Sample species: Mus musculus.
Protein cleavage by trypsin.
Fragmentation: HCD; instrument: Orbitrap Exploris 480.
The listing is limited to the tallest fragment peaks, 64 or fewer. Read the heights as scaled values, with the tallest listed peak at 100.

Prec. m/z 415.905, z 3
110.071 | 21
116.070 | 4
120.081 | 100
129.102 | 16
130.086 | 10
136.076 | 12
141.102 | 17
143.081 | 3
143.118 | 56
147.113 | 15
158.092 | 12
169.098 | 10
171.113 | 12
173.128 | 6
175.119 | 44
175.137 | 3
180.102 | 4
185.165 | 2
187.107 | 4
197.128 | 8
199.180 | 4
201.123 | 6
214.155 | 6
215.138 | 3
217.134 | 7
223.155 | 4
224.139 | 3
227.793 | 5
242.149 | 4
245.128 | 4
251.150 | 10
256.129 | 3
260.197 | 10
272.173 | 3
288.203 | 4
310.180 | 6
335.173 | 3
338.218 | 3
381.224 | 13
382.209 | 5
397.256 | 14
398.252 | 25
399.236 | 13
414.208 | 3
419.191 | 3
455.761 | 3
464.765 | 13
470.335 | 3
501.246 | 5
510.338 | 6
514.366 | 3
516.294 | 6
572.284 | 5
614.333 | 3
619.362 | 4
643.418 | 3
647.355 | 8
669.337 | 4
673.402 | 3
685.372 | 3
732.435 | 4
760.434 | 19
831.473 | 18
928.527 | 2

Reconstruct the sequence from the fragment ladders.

Precursor at m/z 415.905 and 3+, hence neutral mass 1244.693 Da.

y series read C-terminus first; origin at water plus a proton (19.018):
y1 147.113: +128.095 = K
y2 260.197: +113.084 = L/I
y3 397.256: +137.059 = H
y4 510.338: +113.082 = L/I
y5 673.402: +163.064 = Y
y6 760.434: +87.032 = S
y7 831.473: +71.039 = A
y8 928.527: +97.054 = P
Mass difference, last y ion to MH+: 317.17 = a gap, left open

Result: [317.17]PASYLHLK, incomplete where a mass is shown. I and L are not distinguished.

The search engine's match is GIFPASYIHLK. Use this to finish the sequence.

GIF accounts for the 317.17 gap (calc. 317.174).
Total: 1244.692 Da calculated, 1244.693 Da from the precursor.

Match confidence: 99%
Ions assigned: 110.071 [imm H], 120.081 [imm F], 129.102 [y1-H2O+], 130.086 [y1-NH3+], 136.076 [imm Y], 141.102 [PA-CO internal], 143.118 [a2+], 147.113 [y1+], 169.098 [PA internal], 171.113 [b2+], 217.134 [FP-CO internal], 223.155 [IH-CO internal], 245.128 [FP internal], 251.150 [IH internal], 256.129 [PAS internal], 260.197 [y2+], 310.180 [y8+++], 397.256 [y3+], 419.191 [PASY internal], 455.761 [y8-H2O++], 464.765 [y8++], 501.246 [SYIH internal], 510.338 [y4+], 669.337 [PASYIH internal], 673.402 [y5+], 760.434 [y6+], 831.473 [y7+], 928.527 [y8+]